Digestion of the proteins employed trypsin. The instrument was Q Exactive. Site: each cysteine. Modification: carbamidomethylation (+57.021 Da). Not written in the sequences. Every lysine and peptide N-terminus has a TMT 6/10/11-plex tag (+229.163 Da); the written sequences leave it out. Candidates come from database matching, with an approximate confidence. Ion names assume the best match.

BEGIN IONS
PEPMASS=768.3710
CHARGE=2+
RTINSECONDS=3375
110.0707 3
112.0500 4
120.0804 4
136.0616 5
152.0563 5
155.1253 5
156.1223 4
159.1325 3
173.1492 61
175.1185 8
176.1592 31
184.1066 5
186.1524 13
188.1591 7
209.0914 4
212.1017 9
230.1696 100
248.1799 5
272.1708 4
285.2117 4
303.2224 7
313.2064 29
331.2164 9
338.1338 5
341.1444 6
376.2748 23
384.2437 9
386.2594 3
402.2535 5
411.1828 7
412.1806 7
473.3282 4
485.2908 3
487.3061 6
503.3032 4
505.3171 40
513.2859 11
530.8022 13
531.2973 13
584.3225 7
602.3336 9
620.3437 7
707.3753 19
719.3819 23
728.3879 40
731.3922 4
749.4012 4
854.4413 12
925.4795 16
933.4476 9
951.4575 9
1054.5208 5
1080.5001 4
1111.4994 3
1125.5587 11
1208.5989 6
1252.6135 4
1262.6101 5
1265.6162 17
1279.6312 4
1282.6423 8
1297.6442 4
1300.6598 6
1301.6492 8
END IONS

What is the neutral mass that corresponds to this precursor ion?
1534.727 Da, calculated as (m/z − 1.00728) × 2.

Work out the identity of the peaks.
{"376.2748": "y1 +K", "505.3171": "y2 +E", "620.3437": "y3 +D", "707.3753": "y4 +S", "854.4413": "y5 +F", "925.4795": "y6 +A", "1054.5208": "y7 +E", "1125.5587": "y8 +A", "411.1828": "b1 +T[+79.9663]", "487.3061": "y2-18", "602.3336": "y3-18", "384.2437": "b2-98", "513.2859": "b3-98", "584.3225": "b4-98", "731.3922": "b5-98", "933.4476": "b7-98", "719.3819": "precursor-98^2", "120.0804": "Imm-F", "230.1696": "cleaved tag"}

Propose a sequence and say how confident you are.
T[+79.9663]AEAFSDEK
Certainty: high
Competing matches: n/a

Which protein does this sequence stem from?
tRNA (guanine(37)-N(1))-methyltransferase (TRMT5, Q32P41), residues 494 to 502.

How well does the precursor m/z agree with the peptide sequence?
The calculated m/z equals 768.3734; accordingly, the error equals -3.1 ppm.

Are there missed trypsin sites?
No missed cleavages.

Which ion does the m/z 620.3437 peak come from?
Peak at m/z 620.3437, assigned y3: the last 3 residues (DEK), charge 1+.